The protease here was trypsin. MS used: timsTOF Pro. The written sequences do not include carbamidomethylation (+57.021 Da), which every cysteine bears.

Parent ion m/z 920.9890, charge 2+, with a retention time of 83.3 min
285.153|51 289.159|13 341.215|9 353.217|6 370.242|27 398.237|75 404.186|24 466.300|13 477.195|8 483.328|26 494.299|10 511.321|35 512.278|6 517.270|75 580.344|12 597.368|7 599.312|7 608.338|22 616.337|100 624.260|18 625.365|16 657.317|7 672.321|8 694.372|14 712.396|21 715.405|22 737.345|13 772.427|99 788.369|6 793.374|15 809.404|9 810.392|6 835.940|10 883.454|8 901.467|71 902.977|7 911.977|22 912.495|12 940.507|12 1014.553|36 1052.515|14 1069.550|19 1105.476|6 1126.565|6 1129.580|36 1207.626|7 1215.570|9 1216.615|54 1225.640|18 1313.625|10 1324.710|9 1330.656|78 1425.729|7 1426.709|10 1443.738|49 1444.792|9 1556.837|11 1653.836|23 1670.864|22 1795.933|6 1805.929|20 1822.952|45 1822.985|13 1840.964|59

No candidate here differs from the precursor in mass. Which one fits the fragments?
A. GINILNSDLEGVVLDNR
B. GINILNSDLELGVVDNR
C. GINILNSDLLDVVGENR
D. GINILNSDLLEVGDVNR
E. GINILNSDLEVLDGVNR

A - GINILNSDLEGVVLDNR. Tally of matched b and y ions: 25 for A, 19 for B, 16 for C, 16 for D and 18 for E.

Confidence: 0.99
Ion assignments:
ion	m/z
b3	285.153
y2	289.159
INI internal	341.215
a4	370.242
b4	398.237
y3	404.186
a5	483.328
b5-NH3	494.299
b5	511.321
y4	517.270
a6	597.368
y5-NH3	599.312
b6-NH3	608.338
y5	616.337
b6	625.365
y12-NH3++	657.317
b7	712.396
y6	715.405
y7	772.427
b8-H2O	809.404
b8-NH3	810.392
y15++	835.940
y8-H2O	883.454
y8	901.467
precursor-H2O++	911.977
b9	940.507
y9	1014.553
b10-NH3	1052.515
b10	1069.550
b11	1126.565
y10	1129.580
b12-H2O	1207.626
y11	1216.615
b12	1225.640
y12-NH3	1313.625
b13	1324.710
y12	1330.656
y13-H2O	1425.729
y13-NH3	1426.709
y13	1443.738
y14	1556.837
y15-NH3	1653.836
y15	1670.864
precursor	1840.964